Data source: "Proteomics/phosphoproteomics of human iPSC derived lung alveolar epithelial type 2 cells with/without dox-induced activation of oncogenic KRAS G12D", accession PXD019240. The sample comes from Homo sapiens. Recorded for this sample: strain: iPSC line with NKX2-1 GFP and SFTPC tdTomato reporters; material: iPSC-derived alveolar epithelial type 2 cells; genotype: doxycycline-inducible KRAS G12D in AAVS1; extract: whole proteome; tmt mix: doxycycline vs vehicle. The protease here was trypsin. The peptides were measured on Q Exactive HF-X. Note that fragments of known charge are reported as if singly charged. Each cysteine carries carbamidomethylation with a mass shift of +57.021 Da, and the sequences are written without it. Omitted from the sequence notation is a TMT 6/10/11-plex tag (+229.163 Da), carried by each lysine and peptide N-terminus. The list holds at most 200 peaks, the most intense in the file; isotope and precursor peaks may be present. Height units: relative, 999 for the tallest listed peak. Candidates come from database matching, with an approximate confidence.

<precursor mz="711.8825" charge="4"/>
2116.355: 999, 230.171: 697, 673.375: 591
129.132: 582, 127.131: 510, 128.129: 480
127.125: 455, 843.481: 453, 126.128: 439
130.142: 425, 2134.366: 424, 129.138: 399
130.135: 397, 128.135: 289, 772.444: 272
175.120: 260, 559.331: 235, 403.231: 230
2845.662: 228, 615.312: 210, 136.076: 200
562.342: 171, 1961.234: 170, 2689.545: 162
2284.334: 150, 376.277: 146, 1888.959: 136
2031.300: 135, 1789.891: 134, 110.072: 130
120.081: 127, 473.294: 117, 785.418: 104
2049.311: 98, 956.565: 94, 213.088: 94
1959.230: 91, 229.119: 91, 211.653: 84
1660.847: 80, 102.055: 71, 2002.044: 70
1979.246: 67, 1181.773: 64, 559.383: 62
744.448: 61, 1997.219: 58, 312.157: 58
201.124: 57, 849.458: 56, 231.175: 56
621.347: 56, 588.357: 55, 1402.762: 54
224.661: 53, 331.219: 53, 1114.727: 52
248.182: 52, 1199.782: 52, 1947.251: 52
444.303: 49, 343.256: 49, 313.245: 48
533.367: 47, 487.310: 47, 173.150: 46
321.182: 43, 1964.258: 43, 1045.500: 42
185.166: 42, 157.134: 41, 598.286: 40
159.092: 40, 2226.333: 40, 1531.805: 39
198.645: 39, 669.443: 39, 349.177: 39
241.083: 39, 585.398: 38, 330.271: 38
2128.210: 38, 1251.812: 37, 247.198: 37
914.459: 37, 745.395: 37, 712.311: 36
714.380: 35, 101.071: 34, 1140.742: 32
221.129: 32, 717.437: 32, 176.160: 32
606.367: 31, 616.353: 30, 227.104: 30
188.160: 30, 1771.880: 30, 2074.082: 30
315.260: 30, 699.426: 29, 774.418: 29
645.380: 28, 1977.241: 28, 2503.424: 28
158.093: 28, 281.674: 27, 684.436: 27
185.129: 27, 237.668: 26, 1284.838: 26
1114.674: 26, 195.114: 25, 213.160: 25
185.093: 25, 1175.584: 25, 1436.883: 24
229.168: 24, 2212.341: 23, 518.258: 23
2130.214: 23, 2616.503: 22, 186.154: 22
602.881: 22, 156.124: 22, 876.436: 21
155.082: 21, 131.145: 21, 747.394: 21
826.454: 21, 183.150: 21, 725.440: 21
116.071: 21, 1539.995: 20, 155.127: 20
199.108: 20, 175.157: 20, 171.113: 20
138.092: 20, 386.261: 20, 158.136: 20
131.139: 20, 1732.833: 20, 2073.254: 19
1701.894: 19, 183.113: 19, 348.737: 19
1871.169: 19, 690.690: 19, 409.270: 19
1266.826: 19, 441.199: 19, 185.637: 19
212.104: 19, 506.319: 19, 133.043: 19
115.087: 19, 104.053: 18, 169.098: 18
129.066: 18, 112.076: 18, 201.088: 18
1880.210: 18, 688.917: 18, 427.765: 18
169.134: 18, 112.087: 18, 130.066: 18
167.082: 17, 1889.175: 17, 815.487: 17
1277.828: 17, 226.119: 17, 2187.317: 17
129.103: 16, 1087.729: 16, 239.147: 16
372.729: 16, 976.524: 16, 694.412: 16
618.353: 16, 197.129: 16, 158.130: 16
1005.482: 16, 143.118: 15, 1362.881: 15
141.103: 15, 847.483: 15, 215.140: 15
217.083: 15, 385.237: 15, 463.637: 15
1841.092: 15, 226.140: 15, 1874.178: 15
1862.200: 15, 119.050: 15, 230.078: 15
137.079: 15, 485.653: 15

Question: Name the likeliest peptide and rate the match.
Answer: TLDNVAIVEEEKMEAVPDVER
Probability correct: 0.99

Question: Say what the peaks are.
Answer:
175.12: y1 +R
403.23: y3 +VE
518.26: y4 +D
615.31: y5 +P
714.38: y6 +V
785.42: y7 +A
914.46: y8 +E
1045.50: y9 +M
1402.76: y10 +K
1531.81: y11 +E
1660.85: y12 +E
1789.89: y13 +E
1888.96: y14 +V
2002.04: y15 +I
331.22: b1 +T
444.30: b2 +L
559.33: b3 +D
673.38: b4 +N
772.44: b5 +V
843.48: b6 +A
956.57: b7 +I
158.09: y1-NH3
598.29: y5-NH3
349.18: y6-NH3++
1771.88: y13-H2O
826.45: b6-NH3
645.38: a4
744.45: a5
815.49: a6
312.16: internal VPD
441.20: internal PDVE
616.35: internal EEK
618.35: internal EKM
745.40: internal EEEK
747.39: internal EEKM
102.06: imm E
104.05: imm M
112.09: imm R-NH3
230.17: whole tag
126.13: reporter
127.13: reporter
127.13: reporter
128.13: reporter
128.14: reporter
129.13: reporter
129.14: reporter
130.14: reporter
130.14: reporter
131.14: reporter
131.15: reporter
231.18: whole tag isotope

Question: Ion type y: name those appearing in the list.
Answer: y1, y3, y4, y5, y6, y7, y8, y9, y10, y11, y12, y13, y14 and y15.

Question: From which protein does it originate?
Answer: (E3-independent) E2 ubiquitin-conjugating enzyme (UBE2O, Q9C0C9), residues 867 to 887.

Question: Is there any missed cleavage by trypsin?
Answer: 1 missed: after K12.

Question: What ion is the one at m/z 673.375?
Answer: mz=673.375; ion=b4; description=the first 4 residues (TLDN), charge 1+